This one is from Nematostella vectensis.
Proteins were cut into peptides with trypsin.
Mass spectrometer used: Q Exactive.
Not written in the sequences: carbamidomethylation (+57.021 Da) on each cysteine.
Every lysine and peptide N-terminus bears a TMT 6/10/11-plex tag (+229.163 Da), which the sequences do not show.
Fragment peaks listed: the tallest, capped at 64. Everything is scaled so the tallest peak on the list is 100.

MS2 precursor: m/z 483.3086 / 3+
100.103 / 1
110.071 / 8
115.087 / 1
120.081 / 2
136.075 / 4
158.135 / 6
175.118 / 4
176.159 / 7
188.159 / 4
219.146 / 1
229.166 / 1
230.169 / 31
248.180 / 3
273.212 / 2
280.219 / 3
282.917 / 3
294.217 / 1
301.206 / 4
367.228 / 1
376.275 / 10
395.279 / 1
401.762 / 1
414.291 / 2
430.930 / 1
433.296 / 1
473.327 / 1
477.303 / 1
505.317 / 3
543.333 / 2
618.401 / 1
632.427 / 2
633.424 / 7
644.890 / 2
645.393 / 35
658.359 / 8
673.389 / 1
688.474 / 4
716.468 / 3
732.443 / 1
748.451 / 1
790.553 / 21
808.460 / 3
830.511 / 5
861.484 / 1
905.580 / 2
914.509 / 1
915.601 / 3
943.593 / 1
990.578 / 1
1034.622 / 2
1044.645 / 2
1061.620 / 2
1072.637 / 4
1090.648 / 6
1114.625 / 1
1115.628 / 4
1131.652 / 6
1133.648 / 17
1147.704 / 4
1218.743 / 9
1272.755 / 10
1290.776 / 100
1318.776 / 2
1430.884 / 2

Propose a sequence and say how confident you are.
ALEDGKK, 95%

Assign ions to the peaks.
whole tag 230.169, y3 790.553, y1 376.275, b4 658.359, b1 301.206, y6 1147.704, b6 1072.637, a1 273.212, y5 1034.622, b2 414.291, y4 905.580, b3 543.333, a6 1044.645, parent-H2O^3+ 477.303

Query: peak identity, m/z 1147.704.
You are looking at y6 at m/z 1147.704, which corresponds to the last 6 residues (LEDGKK), charge 1+.

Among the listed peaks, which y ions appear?
y1, y3, y4, y5 and y6.

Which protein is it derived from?
HMG box domain-containing protein (NEMVEDRAFT_v1g185184, A7S3C7), residues 167 to 173; it is shared, with other genes numbering 1.

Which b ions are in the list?
b1, b2, b3, b4 and b6.